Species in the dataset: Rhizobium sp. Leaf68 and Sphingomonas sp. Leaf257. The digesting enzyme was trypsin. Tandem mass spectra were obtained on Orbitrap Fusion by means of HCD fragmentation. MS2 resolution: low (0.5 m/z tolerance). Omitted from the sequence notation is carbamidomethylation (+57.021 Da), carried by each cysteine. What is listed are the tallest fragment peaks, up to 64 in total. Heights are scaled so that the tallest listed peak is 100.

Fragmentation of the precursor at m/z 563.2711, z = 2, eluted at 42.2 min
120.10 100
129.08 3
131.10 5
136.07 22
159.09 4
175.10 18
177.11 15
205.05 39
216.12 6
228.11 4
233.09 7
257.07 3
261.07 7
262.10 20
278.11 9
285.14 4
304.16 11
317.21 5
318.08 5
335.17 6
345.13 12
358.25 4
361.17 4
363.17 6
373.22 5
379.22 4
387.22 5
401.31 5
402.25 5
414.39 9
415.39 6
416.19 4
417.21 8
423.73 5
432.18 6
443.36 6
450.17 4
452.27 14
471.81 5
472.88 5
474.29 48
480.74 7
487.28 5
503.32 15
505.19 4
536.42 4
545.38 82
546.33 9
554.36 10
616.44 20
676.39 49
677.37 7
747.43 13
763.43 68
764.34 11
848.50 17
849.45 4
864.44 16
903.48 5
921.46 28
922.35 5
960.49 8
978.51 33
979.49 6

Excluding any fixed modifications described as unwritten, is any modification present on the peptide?
Nope.

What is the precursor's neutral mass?
First m/z − 1.00728, then × 2: 1124.528 Da.

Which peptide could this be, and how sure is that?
{"FGGTSMAGIER": "very high"}

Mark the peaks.
545.38,y5
763.43,y7
676.39,y6
474.29,y4
205.05,b2
978.51,y10
921.46,y9
262.10,b3
175.10,y1
864.44,y8
177.11,a2
452.27,y9-H2O++
345.13,b4-H2O
764.34,y7 13C
304.16,y2
554.36,precursor-H2O++
546.33,y5 13C
960.49,y10-H2O
417.21,y3
677.37,y6 13C
979.49,y10 13C
363.17,b4
335.17,a4
432.18,b5-H2O
903.48,y9-H2O
922.35,y9 13C
450.17,b5

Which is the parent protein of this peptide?
Aspartokinase (HKX05_10645, A0A7Y7USE9, Sphingomonas sanguinis), residues 8 to 18 (not unique: other genes encoding it, 4).